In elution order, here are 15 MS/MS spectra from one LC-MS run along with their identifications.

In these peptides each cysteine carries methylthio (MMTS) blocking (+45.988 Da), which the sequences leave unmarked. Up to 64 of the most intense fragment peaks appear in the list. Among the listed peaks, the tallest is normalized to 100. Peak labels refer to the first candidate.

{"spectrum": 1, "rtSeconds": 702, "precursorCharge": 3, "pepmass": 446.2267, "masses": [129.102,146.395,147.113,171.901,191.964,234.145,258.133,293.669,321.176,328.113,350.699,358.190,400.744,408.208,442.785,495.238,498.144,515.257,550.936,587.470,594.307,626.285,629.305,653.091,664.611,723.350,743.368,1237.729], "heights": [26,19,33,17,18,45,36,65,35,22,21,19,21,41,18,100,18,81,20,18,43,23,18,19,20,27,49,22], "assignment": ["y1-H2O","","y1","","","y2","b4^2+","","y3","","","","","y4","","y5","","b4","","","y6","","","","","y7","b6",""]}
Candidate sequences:
#1 RKDDVEVSSSSK 0.99
Calculated monoisotopic mass: 1335.6630 Da

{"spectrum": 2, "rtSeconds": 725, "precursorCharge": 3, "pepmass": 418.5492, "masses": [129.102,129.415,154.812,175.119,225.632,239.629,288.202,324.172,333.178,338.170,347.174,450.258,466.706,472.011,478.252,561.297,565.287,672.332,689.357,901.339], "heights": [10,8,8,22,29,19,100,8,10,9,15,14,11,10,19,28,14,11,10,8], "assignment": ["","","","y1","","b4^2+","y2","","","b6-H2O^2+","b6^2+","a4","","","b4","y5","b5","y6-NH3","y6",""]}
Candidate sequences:
#1 RPSHSQASDIR 0.99
Calculated monoisotopic mass: 1252.6272 Da

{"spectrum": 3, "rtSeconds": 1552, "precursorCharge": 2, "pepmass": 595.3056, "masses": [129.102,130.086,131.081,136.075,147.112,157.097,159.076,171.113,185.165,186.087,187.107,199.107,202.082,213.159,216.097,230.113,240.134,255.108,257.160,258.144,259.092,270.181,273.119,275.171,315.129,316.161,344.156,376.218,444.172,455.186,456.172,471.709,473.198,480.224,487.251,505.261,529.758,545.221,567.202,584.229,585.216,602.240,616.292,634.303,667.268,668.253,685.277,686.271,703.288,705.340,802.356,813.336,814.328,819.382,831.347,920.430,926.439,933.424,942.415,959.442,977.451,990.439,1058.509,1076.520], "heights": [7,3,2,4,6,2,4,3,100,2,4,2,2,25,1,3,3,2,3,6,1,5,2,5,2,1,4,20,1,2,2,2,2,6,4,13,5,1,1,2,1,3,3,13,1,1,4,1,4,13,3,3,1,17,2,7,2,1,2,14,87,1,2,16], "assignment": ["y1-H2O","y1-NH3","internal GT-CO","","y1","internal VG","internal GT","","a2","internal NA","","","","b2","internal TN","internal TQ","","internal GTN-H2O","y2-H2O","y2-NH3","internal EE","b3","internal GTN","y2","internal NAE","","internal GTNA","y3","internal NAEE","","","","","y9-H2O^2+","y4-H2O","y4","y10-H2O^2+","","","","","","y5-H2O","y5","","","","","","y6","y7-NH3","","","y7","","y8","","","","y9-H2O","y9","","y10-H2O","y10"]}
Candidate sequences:
#1 IVGTNAEETQK 0.99
Calculated monoisotopic mass: 1188.5986 Da

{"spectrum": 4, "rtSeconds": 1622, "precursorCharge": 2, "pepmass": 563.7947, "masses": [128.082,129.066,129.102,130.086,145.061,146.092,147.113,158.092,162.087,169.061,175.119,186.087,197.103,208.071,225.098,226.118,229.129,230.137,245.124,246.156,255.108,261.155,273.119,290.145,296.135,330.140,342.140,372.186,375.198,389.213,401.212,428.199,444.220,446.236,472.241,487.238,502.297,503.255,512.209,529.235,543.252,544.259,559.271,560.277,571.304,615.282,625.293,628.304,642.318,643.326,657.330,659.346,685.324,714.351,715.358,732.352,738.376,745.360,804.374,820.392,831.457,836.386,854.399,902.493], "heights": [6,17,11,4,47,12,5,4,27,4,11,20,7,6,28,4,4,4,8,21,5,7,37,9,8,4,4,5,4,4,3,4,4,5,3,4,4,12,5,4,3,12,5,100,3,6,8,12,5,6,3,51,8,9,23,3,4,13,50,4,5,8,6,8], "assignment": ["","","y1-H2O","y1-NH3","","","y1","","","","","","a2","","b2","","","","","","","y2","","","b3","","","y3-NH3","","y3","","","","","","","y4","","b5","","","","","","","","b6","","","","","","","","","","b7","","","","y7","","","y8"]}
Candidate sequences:
#1 SHASEILQNK 0.90
Calculated monoisotopic mass: 1125.5778 Da

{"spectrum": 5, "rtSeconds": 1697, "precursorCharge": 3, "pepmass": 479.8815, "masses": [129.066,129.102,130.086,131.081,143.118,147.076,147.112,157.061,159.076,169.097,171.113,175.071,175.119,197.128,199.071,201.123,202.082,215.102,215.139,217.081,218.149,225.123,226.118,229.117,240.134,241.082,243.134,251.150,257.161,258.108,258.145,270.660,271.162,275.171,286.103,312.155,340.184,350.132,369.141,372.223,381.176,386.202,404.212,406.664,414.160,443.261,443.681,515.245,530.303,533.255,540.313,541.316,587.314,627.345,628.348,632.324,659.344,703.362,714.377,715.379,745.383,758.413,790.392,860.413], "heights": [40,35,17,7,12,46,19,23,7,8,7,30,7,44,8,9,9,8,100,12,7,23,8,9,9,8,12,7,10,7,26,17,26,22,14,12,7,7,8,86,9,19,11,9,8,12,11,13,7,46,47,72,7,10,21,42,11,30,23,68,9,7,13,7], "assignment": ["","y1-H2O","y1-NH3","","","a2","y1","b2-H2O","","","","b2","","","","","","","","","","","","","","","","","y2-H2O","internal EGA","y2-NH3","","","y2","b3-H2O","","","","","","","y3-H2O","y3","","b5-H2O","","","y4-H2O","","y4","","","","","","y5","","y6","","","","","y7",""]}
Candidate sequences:
#1 SSEGADTSAVEEQK 0.99
Calculated monoisotopic mass: 1436.6267 Da
Probable second peptide in the scan: ELSSPAPGAK (2+, m/z 478.75): 218.149 = y2 | 243.134 = b2 | 372.223 = y4 | 443.261 = y5 | 540.313 = y6 | 627.345 = y7 | 714.377 = y8

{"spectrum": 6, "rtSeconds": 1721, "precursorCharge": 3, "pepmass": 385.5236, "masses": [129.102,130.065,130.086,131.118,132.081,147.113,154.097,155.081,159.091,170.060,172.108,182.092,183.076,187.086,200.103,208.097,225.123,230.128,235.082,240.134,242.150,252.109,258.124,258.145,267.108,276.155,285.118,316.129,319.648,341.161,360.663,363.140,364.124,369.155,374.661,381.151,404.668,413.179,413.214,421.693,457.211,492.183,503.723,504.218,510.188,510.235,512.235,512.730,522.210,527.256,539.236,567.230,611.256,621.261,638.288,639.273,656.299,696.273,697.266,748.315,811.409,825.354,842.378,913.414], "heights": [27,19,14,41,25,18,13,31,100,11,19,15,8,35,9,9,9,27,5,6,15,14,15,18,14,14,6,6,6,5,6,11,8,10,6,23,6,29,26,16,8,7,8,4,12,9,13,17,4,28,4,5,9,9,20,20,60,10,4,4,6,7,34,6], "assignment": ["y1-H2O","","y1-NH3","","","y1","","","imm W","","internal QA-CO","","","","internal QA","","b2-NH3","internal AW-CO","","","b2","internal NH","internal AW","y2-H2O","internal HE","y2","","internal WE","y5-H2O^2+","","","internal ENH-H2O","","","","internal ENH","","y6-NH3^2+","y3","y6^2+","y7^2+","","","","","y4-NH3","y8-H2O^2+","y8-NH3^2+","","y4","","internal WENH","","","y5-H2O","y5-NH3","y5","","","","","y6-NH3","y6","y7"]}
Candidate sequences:
#1 IQAWENHEK 0.99
Calculated monoisotopic mass: 1153.5516 Da; Protein's organism: Marchantia polymorpha

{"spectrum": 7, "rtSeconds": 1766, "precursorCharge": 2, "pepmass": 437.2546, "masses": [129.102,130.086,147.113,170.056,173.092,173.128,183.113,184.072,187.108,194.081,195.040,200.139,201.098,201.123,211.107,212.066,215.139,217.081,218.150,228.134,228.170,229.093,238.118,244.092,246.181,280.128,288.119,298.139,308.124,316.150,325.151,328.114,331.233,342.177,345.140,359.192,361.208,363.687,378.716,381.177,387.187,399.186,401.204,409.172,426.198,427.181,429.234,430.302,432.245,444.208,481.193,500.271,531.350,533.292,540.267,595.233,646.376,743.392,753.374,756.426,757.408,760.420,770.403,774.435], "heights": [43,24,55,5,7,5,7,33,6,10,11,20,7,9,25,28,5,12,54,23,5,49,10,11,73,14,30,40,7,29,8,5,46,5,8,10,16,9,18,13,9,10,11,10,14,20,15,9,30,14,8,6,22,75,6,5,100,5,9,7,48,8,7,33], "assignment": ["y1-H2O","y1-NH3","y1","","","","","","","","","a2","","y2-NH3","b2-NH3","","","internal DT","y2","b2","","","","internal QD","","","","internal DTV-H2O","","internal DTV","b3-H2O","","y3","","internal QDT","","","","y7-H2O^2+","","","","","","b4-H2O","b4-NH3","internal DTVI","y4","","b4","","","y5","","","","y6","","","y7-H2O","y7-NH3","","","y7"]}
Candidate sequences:
#1 VQDTVIAK 0.99
Calculated monoisotopic mass: 872.4967 Da

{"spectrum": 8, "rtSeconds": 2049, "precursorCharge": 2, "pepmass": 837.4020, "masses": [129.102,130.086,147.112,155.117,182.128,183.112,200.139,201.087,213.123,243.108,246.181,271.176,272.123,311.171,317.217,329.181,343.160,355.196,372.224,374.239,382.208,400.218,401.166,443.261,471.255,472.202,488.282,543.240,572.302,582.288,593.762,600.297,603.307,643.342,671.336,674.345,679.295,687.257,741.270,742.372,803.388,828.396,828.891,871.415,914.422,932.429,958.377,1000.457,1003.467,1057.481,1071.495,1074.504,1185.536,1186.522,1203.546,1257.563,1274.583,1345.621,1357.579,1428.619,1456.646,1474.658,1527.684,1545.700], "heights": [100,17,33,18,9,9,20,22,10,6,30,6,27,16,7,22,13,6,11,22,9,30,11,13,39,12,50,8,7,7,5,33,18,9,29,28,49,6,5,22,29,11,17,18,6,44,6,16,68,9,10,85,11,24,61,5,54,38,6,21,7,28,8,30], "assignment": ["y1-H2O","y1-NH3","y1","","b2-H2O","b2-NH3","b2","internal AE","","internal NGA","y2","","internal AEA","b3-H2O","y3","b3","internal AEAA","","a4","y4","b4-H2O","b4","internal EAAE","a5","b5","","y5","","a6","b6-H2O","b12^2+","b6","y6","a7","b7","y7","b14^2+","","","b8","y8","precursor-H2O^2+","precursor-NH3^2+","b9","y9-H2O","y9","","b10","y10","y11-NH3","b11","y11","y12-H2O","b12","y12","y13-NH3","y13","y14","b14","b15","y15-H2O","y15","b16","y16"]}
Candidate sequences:
#1 KAEAAEAAEEADNGAVK 0.99
Calculated monoisotopic mass: 1672.7904 Da; Protein's organism: Marchantia polymorpha

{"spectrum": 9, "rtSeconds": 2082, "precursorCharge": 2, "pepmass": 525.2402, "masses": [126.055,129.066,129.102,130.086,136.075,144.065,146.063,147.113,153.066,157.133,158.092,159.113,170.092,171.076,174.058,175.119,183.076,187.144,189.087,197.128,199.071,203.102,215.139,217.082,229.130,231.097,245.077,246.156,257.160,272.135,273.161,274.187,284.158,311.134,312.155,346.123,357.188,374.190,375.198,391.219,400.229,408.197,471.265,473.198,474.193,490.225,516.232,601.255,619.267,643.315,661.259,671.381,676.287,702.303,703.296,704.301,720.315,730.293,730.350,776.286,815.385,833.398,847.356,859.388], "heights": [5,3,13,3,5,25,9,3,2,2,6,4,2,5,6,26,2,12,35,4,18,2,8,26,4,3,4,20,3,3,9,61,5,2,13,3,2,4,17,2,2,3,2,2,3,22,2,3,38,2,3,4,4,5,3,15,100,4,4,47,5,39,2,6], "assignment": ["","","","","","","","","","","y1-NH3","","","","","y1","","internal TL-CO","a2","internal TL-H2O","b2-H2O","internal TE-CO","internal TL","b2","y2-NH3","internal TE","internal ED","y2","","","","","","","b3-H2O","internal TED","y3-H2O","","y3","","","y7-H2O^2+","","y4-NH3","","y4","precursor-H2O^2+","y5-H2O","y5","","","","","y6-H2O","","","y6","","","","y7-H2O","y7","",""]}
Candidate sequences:
#1 DTLTEDEAR 0.99
Calculated monoisotopic mass: 1048.4673 Da

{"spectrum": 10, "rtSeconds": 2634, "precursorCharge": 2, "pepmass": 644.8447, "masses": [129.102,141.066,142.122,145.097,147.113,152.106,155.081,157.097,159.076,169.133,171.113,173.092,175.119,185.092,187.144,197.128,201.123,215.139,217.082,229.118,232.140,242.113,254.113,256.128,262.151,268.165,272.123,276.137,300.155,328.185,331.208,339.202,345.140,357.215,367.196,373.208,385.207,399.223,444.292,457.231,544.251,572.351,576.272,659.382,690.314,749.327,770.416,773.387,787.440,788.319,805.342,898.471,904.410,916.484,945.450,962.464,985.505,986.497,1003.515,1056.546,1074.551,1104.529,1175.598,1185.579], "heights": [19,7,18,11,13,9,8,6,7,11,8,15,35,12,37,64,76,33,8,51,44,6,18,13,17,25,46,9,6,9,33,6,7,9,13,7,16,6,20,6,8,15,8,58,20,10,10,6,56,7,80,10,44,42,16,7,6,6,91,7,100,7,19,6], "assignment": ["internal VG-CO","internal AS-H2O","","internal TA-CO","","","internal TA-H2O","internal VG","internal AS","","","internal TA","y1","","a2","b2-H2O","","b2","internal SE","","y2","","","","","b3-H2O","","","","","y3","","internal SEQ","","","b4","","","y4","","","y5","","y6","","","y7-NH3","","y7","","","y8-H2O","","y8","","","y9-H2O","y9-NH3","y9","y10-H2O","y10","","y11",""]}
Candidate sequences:
#1 LTASEQSQIVGR 0.99
Calculated monoisotopic mass: 1287.6783 Da

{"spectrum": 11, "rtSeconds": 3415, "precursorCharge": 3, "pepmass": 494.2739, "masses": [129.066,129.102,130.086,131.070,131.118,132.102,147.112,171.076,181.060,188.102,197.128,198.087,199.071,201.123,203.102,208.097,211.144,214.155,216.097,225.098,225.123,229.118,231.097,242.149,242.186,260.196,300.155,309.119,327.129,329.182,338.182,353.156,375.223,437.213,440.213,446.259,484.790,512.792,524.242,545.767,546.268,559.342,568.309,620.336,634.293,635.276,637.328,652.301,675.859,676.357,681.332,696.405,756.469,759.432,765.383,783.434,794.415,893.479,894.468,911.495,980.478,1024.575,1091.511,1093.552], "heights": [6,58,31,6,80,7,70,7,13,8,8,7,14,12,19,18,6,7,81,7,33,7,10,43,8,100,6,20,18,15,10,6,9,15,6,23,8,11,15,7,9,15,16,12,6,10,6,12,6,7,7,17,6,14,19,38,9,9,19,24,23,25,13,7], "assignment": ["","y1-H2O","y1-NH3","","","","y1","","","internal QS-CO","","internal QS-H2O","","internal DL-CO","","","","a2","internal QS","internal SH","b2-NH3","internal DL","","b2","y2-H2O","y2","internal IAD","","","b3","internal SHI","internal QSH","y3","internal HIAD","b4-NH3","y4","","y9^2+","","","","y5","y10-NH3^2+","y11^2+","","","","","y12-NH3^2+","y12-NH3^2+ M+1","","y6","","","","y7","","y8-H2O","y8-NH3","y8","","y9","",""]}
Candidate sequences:
#1 LQSQIQSHIADLK 0.99
Calculated monoisotopic mass: 1479.8045 Da

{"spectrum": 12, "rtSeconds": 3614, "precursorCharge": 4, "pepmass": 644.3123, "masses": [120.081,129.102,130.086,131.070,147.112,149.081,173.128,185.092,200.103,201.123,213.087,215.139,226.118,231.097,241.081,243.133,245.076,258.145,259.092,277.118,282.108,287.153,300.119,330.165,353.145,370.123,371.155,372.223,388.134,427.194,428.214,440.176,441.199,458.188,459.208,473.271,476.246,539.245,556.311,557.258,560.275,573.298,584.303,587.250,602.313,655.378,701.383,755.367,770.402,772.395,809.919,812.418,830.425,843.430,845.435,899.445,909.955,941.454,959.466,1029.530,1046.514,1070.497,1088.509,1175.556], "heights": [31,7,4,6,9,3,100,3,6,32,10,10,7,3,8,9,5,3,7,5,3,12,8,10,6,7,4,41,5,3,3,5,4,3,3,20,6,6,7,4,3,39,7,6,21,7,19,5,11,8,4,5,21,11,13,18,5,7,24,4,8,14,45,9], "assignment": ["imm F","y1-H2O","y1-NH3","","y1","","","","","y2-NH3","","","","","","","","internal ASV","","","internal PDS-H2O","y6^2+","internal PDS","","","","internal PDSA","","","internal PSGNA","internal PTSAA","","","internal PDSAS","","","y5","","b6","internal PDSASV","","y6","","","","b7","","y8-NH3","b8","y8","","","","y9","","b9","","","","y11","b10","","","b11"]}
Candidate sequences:
#1 KPTSAAVDEFEPDSASVAQAPSGNAK 0.90
Calculated monoisotopic mass: 2573.2245 Da

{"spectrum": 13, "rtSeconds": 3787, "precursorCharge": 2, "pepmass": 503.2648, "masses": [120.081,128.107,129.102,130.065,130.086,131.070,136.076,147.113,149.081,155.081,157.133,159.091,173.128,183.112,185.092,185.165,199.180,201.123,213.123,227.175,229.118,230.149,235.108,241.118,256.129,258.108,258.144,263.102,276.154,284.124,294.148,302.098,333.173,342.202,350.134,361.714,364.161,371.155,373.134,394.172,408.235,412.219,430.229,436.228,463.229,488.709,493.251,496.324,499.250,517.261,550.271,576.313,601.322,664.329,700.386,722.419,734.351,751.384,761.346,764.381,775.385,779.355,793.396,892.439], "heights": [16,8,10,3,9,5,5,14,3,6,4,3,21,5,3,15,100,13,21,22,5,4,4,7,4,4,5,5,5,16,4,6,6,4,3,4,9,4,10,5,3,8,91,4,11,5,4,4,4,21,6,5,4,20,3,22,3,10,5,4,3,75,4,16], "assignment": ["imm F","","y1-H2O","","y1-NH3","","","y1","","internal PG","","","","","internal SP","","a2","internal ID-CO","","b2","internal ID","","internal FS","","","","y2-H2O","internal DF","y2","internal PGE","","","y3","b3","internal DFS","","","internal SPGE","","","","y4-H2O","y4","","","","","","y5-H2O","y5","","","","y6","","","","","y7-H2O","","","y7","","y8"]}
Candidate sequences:
#1 LIDFSPGEK 0.99
Calculated monoisotopic mass: 1004.5179 Da; Protein's organism: Marchantia polymorpha

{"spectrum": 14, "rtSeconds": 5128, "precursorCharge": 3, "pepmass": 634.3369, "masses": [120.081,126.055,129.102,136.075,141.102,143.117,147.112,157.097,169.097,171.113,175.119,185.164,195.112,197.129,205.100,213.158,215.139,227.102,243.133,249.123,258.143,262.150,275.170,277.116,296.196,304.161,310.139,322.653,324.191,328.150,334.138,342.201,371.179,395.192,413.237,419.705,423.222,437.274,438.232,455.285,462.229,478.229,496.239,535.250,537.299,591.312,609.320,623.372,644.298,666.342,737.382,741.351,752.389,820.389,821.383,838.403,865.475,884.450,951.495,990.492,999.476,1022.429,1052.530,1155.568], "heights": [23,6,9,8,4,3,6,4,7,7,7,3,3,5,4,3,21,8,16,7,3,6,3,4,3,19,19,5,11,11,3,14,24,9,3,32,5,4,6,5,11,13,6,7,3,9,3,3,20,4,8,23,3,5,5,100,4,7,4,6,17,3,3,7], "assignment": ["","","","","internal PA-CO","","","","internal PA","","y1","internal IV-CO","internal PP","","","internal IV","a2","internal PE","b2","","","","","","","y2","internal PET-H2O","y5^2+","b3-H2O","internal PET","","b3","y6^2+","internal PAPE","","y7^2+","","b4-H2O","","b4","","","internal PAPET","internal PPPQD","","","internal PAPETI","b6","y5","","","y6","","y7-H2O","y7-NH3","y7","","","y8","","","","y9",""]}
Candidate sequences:
#1 EIVLPAPETIPPPQDER 0.99
Calculated monoisotopic mass: 1899.9942 Da; Protein's organism: Marchantia polymorpha
Probable second peptide in the scan: LGVDFAEVYQK (2+, m/z 634.83): 147.112 = y1 | 171.113 = b2 | 275.170 = y2 | 438.232 = y3 | 537.299 = y4 | 666.342 = y5 | 737.382 = y6 | 884.450 = y7 | 999.476 = y8 | 1155.568 = y10

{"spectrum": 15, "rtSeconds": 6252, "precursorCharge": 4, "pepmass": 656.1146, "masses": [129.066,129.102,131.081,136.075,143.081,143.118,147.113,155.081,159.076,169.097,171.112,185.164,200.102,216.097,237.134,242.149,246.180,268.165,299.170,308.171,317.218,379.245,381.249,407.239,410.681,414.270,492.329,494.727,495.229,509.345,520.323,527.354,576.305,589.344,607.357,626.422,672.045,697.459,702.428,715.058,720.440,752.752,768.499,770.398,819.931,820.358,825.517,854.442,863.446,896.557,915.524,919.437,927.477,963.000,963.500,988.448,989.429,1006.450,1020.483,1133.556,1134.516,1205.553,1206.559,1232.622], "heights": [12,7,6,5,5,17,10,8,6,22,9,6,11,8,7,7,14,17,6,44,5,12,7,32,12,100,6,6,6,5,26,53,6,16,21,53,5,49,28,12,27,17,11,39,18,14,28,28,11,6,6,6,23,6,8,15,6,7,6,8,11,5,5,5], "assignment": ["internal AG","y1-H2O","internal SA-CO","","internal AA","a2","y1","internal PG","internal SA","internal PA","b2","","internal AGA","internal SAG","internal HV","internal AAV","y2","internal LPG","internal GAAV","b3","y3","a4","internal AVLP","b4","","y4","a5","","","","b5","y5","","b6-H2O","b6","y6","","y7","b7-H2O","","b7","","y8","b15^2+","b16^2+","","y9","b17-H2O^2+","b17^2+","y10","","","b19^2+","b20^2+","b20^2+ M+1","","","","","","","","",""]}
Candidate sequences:
#1 LGHVLSLPGDLHGQDVSAGAAVLPAVK 0.99
Calculated monoisotopic mass: 2620.4337 Da; Protein's organism: Marchantia polymorpha

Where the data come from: The sample analysed here came from Marchantia polymorpha. The digest was prepared with trypsin. Recorded with HCD fragmentation (instrument: Orbitrap Exploris 480).